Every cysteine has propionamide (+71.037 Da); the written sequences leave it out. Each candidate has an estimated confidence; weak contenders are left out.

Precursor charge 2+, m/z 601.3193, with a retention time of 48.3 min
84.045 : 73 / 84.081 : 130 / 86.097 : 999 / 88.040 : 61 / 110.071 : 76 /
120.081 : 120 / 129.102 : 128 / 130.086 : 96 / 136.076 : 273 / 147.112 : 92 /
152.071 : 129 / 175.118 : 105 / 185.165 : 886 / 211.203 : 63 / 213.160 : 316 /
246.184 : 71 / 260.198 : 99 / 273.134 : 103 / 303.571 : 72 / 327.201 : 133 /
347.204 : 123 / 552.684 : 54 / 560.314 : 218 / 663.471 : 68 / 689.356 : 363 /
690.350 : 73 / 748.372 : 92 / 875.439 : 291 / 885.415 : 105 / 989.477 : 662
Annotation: 84.045: E-H2O immonium, 86.097: L/I immonium, 175.118: y1, 185.165: a2, 213.160: b2, 327.201: b3, 347.204: y3, 560.314: y5, 689.356: y6, 875.439: y7, 989.477: y8
Ranking:
#1 VINWENVTAR, near certain, 99%
PTMs: none
Chemical formula: C53H84N16O16
Theoretical neutral mass: 1200.6251 Da
Error: -0.9 ppm
Share of listed intensity explained: 69%
Cleavages seen: 6 of 9
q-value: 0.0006
Protein match: Superoxide dismutase [Mn], mitochondrial (SOD2, P41976)
Protein positions: 207-216
Organism: Bos taurus
Termini: one end was not made by the enzyme

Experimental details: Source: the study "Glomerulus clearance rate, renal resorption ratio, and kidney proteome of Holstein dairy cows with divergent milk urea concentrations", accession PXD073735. The origin of the sample is Bos taurus. Sample details: strain: German Holstein; material: kidney cortex and medulla; medium: total mixed ration, 15% crude protein. Cleavage enzyme: trypsin. The instrument in this experiment was Q Exactive HF.